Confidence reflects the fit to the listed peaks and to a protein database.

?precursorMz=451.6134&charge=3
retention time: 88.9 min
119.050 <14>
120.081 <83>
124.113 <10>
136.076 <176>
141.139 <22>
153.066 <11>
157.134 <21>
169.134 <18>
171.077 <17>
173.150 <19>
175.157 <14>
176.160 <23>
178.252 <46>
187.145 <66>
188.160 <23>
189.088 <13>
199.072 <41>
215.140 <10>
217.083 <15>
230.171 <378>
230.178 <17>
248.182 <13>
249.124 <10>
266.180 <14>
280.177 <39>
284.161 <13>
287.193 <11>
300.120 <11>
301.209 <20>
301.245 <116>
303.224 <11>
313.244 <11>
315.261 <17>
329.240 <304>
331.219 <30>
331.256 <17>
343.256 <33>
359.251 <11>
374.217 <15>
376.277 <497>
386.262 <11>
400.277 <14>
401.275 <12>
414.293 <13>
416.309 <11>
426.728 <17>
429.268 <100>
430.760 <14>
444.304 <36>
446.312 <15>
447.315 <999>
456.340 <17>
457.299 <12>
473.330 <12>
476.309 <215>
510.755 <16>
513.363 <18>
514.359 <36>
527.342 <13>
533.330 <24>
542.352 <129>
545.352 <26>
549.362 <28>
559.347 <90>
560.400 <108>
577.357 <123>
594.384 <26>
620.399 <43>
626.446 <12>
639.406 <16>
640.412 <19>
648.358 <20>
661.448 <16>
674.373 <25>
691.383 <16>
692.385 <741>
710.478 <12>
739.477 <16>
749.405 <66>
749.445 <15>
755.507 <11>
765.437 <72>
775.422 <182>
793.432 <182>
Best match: (+229.16)-VFTDTLAK(+229.16) (prob. 0.99)
Modified residues: a TMT 6/10/11-plex tag on the N-terminus and a TMT 6/10/11-plex tag on K8
Calculated mass: 1351.8117 Da
Precursor error: +4.9 ppm
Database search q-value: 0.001
Protein: Aspartate--tRNA(Asp/Asn) ligase (aspS, B8FQR6)
Protein positions: 312-319
Neutral mass: 1351.818 Da
Residues whose order the peaks leave open: none
Assignments: 376.28 -> y1, 447.32 -> y2, 560.40 -> y3, 661.45 -> y4, 329.24 -> b1, 476.31 -> b2, 577.36 -> b3, 692.39 -> b4, 793.43 -> b5, 359.25 -> y1-NH3, 559.35 -> b3-H2O, 674.37 -> b4-H2O, 775.42 -> b5-H2O, 301.25 -> a1, 549.36 -> a3, 765.44 -> a5, 187.15 -> int. TL-CO, 189.09 -> int. TD-CO, 199.07 -> int. TD-H2O, 215.14 -> int. TL, 217.08 -> int. TD, 249.12 -> int. FT, 120.08 -> imm F, 230.17 -> intact tag

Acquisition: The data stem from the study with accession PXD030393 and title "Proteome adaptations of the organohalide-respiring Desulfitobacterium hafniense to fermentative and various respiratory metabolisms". Organism: Desulfitobacterium hafniense DCB-2. Sample conditions: strain: DCB-2; material: cells; extract: OFF-Gel peptide fraction; fraction: 06. Digest: trypsin. The spectra come from Orbitrap Fusion Lumos, and fragmentation was by HCD.